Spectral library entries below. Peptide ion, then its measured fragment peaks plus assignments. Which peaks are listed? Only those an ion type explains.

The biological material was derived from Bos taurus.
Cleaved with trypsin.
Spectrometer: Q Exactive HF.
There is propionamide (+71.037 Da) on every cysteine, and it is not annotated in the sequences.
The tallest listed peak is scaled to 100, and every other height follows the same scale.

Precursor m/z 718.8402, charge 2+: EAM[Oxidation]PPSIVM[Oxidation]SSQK
129.102	9	y1-H2O
147.113	6	y1
173.093	4	a2
201.086	9	b2
219.080	3	int(AM[Oxidation])
282.144	4	int(PPS)
284.124	14	b3-CH4SO
330.111	51	b3-H2O
348.121	36	b3
494.298	3	int(PPSIV)
496.756	18	y9²⁺
513.286	17	y10-CH4SO²⁺
545.283	100	y10²⁺
596.273	10	y5
618.805	3	y11²⁺
686.845	5	parent-CH4SO²⁺
695.339	10	y6
808.431	6	y7
895.445	7	y8
928.512	7	y9-CH4SO
992.500	22	y9
1025.560	36	y10-CH4SO
1071.547	4	y10-H2O
1089.558	80	y10
Estimated confidence: 99%

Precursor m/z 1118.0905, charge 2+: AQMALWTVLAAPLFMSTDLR
175.119	11	y1
200.102	20	b2
288.203	42	y2
316.167	11	int(MAL)
331.141	13	b3
402.179	13	b4
515.263	13	b5
591.309	6	y5
701.344	9	b6
722.349	5	y6
784.376	12	b7-H2O
802.386	7	b7
883.447	18	b8-H2O
901.457	12	b8
996.531	6	b9-H2O
1079.556	100	y9
1150.592	90	y10
1221.628	83	y11
1334.713	78	y12
1433.783	36	y13
1534.827	48	y14
1720.920	26	y15
Estimated confidence: 99%

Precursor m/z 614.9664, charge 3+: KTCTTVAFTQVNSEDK
129.102	100	y1-H2O
130.086	32	y1-NH3
147.113	76	y1
478.212	27	y4
574.244	27	y5-H2O
592.258	68	y5
606.295	45	b5
691.322	82	y6
705.360	48	b6
776.393	74	b7
802.350	34	y7-NH3
819.382	40	y7
920.432	64	y8
Estimated confidence: 99%

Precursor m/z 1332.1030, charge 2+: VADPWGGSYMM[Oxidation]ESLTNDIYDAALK
256.144	55	int(PW-CO)
260.197	30	y2
284.138	80	int(PW)
286.142	24	b3
331.233	49	y3
341.161	29	int(PWG)
383.190	29	b4
398.181	36	int(PWGG)
402.271	89	y4
517.296	35	y5
626.291	67	b6
680.361	100	y6
683.309	22	b7
770.341	47	b8
793.449	41	y7
908.475	23	y8
933.399	26	b9
1022.512	60	y9
1123.561	83	y10
1157.538	30	y21-CH4SO²⁺
1189.527	85	y21²⁺
1236.646	54	y11
1323.665	72	y12
1452.719	48	y13
1535.750	57	y14-CH4SO
1599.740	48	y14
2094.917	42	y19
Estimated confidence: 85%
Alternatives: VADPWGGSYM[Oxidation]MESLTNDIYDAALK (10%)

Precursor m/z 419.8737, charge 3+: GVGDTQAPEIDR
101.071	24	imm. Q
102.055	8	imm. E
129.102	100	a2
157.097	16	b2
175.119	43	y1
273.120	6	y2-NH3
290.146	5	y2
315.165	28	y5²⁺
403.229	12	y3
532.274	13	y4
629.323	50	y5
700.359	12	y6
Estimated confidence: 99%